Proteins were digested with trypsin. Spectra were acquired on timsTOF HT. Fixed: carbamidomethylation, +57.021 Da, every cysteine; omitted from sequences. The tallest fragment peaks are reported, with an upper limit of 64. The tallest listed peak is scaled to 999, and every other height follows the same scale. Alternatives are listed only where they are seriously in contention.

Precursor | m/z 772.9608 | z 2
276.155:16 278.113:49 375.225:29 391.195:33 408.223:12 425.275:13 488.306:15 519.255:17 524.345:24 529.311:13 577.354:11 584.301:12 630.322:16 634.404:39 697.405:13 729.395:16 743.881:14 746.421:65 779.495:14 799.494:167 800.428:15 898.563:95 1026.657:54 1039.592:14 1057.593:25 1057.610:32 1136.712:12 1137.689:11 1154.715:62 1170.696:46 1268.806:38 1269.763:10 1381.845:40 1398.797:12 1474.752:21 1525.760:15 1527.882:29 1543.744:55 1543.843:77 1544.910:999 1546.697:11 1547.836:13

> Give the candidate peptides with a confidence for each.
YNIQKVPTIIVEK (high, 99%)

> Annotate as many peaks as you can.
y2: 276.16
b2: 278.11
y3: 375.23
b3: 391.20
internal PTII: 425.28
y4: 488.31
b4: 519.26
internal PTIIV: 524.35
b9++: 529.31
b5-NH3: 630.32
y11++: 634.40
b6-NH3: 729.40
b6: 746.42
y7: 799.49
y8: 898.56
y9: 1026.66
b9-H2O: 1039.59
b9: 1057.61
y10-H2O: 1136.71
y10-NH3: 1137.69
y10: 1154.72
b10: 1170.70
b11: 1269.76
y12: 1381.85
b12: 1398.80
precursor: 1544.91

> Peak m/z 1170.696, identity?
The peak at m/z 1170.696 is assigned to b10, which represents the first 10 residues (YNIQKVPTII), charge 1+.

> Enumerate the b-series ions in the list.
b2, b3, b4, b6, b9, b10, b11 and b12.